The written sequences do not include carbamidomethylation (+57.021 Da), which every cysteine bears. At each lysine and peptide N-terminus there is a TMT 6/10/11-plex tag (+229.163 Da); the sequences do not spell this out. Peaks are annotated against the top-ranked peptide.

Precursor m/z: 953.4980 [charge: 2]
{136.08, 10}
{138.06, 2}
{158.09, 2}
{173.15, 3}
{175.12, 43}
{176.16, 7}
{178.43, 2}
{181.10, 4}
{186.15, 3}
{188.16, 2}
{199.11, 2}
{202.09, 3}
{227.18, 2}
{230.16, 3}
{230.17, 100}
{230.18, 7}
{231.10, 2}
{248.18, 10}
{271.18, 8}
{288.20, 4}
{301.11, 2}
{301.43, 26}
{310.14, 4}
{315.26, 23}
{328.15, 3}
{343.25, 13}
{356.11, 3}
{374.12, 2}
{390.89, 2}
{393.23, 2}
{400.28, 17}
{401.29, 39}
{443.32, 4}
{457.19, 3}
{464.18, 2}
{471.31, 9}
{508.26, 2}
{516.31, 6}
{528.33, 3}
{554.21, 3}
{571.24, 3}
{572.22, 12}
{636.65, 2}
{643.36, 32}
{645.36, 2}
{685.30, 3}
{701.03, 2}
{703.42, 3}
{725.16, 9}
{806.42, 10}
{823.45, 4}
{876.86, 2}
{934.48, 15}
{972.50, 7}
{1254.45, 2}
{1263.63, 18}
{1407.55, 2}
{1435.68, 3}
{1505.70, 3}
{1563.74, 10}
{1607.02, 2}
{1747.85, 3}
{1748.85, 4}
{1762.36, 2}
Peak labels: 175.12 y1 | 288.20 y2 | 401.29 y3 | 516.31 y4 | 645.36 y5 | 972.50 y8 | 1263.63 y10 | 1563.74 y14 | 343.25 b1 | 400.28 b2 | 471.31 b3 | 528.33 b4 | 643.36 b5 | 806.42 b6 | 934.48 b7 | 1505.70 b12 | 158.09 y1-NH3 | 271.18 y2-NH3 | 315.26 a1 | 443.32 a3 | 181.10 int. PT-H2O | 199.11 int. PT | 227.18 int. IL | 231.10 int. TE | 301.11 int. GAGD | 310.14 int. PTE-H2O | 328.15 int. PTE | 356.11 int. EQ[+0.9840]D-H2O | 374.12 int. EQ[+0.9840]D | 457.19 int. PTEQ[+0.9840] | 464.18 int. GDYQ | 572.22 int. PTEQ[+0.9840]D | 685.30 int. PTEQ[+0.9840]DI | 136.08 Y immonium | 230.17 intact tag
Possible peptides:
1) IGAGDYQPTEQ[+0.9840]DILR - 99%
PTMs: deamidation on Q11; Mass error: +6.9 ppm; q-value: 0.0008; Protein: Guanine nucleotide-binding protein G(o) subunit alpha (Gnao1, P18872)

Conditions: This one is from Mus musculus. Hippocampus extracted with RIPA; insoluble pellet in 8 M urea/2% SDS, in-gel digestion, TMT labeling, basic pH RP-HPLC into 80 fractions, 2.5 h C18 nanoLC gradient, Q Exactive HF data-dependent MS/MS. Sample conditions: run type: fraction series; material: hippocampus; time: 12 months of age; extract: RIPA-insoluble fraction (8 M urea, 2% SDS); tmt mix: wild type and N40K transgenic; fraction: 33. Proteins were cut into peptides with trypsin. The spectra come from Q Exactive HF, and fragmentation was by HCD.